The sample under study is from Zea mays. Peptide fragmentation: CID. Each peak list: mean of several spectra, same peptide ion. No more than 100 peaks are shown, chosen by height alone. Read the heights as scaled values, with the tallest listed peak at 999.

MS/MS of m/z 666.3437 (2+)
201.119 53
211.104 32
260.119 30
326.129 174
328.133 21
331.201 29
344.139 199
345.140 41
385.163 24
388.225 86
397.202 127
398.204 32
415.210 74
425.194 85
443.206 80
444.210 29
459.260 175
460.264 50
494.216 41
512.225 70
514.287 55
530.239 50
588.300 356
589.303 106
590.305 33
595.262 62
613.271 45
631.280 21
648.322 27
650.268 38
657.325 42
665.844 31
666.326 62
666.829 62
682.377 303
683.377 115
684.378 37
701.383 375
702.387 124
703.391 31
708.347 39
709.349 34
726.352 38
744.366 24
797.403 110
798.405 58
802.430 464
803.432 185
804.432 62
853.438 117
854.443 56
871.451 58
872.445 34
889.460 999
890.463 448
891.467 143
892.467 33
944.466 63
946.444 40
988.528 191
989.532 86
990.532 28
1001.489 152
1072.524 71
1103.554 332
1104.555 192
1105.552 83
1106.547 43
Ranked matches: {"EVDVSTLEAGGVR": "99%"}
Modifications: none
Theoretical neutral mass: 1330.6729 Da
Intensity explained: 78%
Bonds covered: 9 of 12
Protein's organism: Zea mays
Ions assigned:
- 201.119: a2
- 211.104: b2-H2O
- 326.129: b3-H2O
- 331.201: y3
- 344.139: b3
- 345.140: b3 iso1
- 388.225: y4
- 415.210: a4
- 425.194: b4-H2O
- 443.206: b4
- 444.210: b4 iso1
- 459.260: y5
- 460.264: y5 iso1
- 512.225: b5-H2O
- 530.239: b5
- 588.300: y6
- 589.303: y6 iso1
- 590.305: y6 iso2
- 613.271: b6-H2O
- 631.280: b6
- 657.325: p-H2O^2
- 666.326: p^2
- 666.829: p^2 iso1
- 701.383: y7
- 702.387: y7 iso1
- 703.391: y7 iso2
- 726.352: b7-H2O
- 744.366: b7
- 802.430: y8
- 803.432: y8 iso1
- 804.432: y8 iso2
- 871.451: y9-H2O
- 872.445: y9-H2O iso1
- 889.460: y9
- 890.463: y9 iso1
- 891.467: y9 iso2
- 892.467: y9 iso3
- 988.528: y10
- 989.532: y10 iso1
- 990.532: y10 iso2
- 1103.554: y11
- 1104.555: y11 iso1
- 1105.552: y11 iso2
- 1106.547: y11 iso3